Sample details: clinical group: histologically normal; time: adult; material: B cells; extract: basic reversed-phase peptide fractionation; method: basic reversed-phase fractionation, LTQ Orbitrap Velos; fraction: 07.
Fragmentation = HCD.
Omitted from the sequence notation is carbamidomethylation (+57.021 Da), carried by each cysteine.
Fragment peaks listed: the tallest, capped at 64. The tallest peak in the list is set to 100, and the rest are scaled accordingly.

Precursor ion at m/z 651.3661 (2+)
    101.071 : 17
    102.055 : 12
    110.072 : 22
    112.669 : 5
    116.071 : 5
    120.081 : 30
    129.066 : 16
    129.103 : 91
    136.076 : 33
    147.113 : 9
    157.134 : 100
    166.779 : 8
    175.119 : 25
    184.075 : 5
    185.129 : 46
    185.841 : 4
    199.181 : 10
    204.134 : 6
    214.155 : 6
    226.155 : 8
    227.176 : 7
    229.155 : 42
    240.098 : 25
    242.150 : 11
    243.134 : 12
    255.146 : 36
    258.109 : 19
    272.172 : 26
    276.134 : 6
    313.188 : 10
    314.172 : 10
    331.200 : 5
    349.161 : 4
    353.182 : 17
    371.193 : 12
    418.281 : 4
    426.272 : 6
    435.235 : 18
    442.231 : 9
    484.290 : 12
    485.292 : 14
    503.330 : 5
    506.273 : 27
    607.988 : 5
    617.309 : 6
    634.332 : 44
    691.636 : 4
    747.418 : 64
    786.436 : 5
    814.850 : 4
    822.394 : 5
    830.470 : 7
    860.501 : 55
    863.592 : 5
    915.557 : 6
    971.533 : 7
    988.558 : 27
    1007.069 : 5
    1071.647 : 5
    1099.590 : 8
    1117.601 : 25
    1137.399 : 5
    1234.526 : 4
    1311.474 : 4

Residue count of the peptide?
The peptide is 11 residues long.

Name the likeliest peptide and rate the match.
{"ALEQLLQAYPR": "almost certain"}

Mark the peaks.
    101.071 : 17 Q immonium
    102.055 : 12 E immonium
    110.072 : 22 ?
    112.669 : 5 ?
    116.071 : 5 ?
    120.081 : 30 ?
    129.066 : 16 ?
    129.103 : 91 ?
    136.076 : 33 Y immonium
    147.113 : 9 ?
    157.134 : 100 a2
    166.779 : 8 ?
    175.119 : 25 y1
    184.075 : 5 ?
    185.129 : 46 b2
    185.841 : 4 ?
    199.181 : 10 internal LL-CO
    204.134 : 6 ?
    214.155 : 6 internal QL-CO
    226.155 : 8 ?
    227.176 : 7 internal LL
    229.155 : 42 ?
    240.098 : 25 internal EQ-H2O
    242.150 : 11 internal QL
    243.134 : 12 internal LE
    255.146 : 36 y2-NH3
    258.109 : 19 internal EQ
    272.172 : 26 y2
    276.134 : 6 ?
    313.188 : 10 internal LQA
    314.172 : 10 b3
    331.200 : 5 ?
    349.161 : 4 ?
    353.182 : 17 internal LEQ-H2O
    371.193 : 12 internal LEQ
    418.281 : 4 ?
    426.272 : 6 internal LLQA
    435.235 : 18 y3
    442.231 : 9 b4
    484.290 : 12 ?
    485.292 : 14 ?
    503.330 : 5 ?
    506.273 : 27 y4
    607.988 : 5 ?
    617.309 : 6 y5-NH3
    634.332 : 44 y5
    691.636 : 4 ?
    747.418 : 64 y6
    786.436 : 5 ?
    814.850 : 4 ?
    822.394 : 5 ?
    830.470 : 7 ?
    860.501 : 55 y7
    863.592 : 5 ?
    915.557 : 6 ?
    971.533 : 7 y8-NH3
    988.558 : 27 y8
    1007.069 : 5 ?
    1071.647 : 5 ?
    1099.590 : 8 y9-H2O
    1117.601 : 25 y9
    1137.399 : 5 ?
    1234.526 : 4 ?
    1311.474 : 4 ?

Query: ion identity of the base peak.
Assignment for m/z 157.134: a2, i.e. the first 2 residues (AL), charge 1+, minus CO.

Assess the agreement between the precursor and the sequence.
Error in ppm: +2.8 (calculated m/z 651.3642).